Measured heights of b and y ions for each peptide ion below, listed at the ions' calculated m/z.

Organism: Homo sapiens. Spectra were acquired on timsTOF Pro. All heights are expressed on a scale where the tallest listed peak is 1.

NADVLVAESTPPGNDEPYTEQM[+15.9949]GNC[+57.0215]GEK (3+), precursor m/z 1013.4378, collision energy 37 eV
333.177 (0.553)(y3) 513.267 (0.262)(b5) 585.232 (0.497)(y10++) 612.335 (0.363)(b6) 664.272 (0.335)(y6) 683.372 (0.480)(b7) 715.290 (0.469)(y12++) 811.307 (0.447)(y7) 812.415 (0.123)(b8) 899.447 (0.508)(b9)
939.366 (0.061)(y8) 971.383 (0.665)(y17++) 1000.495 (0.318)(b10) 1019.909 (1.000)(y18++) 1068.408 (0.346)(y9) 1070.433 (0.570)(y19++) 1169.456 (0.525)(y10) 1213.989 (0.413)(y22++) 1263.523 (0.061)(y23++)

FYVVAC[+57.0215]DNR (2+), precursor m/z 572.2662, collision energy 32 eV
311.139 (0.436)(b2) 404.189 (1.000)(y3) 564.219 (0.395)(y4) 580.313 (0.220)(b5) 635.257 (0.328)(y5) 734.325 (0.374)(y6) 833.393 (0.477)(y7)

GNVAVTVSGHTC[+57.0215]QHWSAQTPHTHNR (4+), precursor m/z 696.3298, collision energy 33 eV
271.140 (0.637)(b3) 342.177 (1.000)(b4) 426.221 (0.123)(y3) 527.268 (0.848)(y4) 574.781 (0.509)(y10++) 667.821 (0.579)(y11++) 761.380 (0.661)(y6) 862.428 (0.556)(y7) 930.919 (0.421)(y15++) 990.486 (0.304)(y8)
999.448 (0.603)(y16++) 1061.524 (0.491)(y9) 1071.475 (0.637)(y18++) 1121.009 (0.649)(y19++) 1171.533 (0.433)(y20++) 1334.635 (0.105)(y11)

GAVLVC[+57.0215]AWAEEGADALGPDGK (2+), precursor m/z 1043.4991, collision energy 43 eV
341.218 (0.593)(b4) 416.214 (1.000)(y4) 473.235 (0.971)(y5) 586.320 (0.543)(y6) 600.317 (0.436)(b6) 671.354 (0.393)(b7) 772.384 (0.550)(y8) 857.434 (0.407)(b8) 900.442 (0.643)(y10) 928.471 (0.464)(b9)
1057.514 (0.779)(b10) 1158.527 (0.743)(y12) 1186.556 (0.243)(b11) 1229.564 (0.857)(y13) 1314.615 (0.457)(b13) 1415.644 (0.171)(y14)

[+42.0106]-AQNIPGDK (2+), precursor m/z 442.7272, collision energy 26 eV
469.241 (0.249)(b4) 529.298 (0.222)(y5) 643.341 (0.805)(y6) 738.342 (0.360)(b7) 771.400 (1.000)(y7)

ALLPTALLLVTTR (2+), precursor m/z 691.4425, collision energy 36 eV
476.283 (0.608)(y4) 496.313 (0.648)(b5) 567.350 (0.581)(b6) 589.367 (0.500)(y5) 702.451 (0.534)(y6) 815.535 (1.000)(y7) 886.572 (0.959)(y8) 987.620 (0.898)(y9) 1084.672 (0.507)(y10) 1197.757 (0.514)(y11)

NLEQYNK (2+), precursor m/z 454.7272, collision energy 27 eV
424.219 (0.550)(y3) 485.235 (1.000)(b4) 552.278 (0.426)(y4) 648.299 (0.272)(b5) 681.320 (0.521)(y5) 794.404 (0.473)(y6)

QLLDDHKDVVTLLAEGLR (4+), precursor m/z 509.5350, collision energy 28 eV
242.150 (0.384)(b2) 345.224 (0.404)(y3) 474.267 (0.264)(y4) 545.304 (1.000)(y5) 658.388 (0.484)(y6) 771.472 (0.548)(y7) 872.520 (0.400)(y8) 1064.537 (0.344)(b9)

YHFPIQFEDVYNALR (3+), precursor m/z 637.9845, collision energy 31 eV
288.203 (0.857)(y2) 301.130 (0.664)(b2) 448.198 (0.538)(b3) 473.283 (0.647)(y4) 490.246 (0.580)(y8++) 636.346 (0.765)(y5) 658.335 (0.546)(b5) 735.415 (0.807)(y6) 786.393 (0.529)(b6) 850.442 (0.639)(y7)
933.462 (0.815)(b7) 979.484 (0.546)(y8) 1126.553 (1.000)(y9) 1177.531 (0.723)(b9)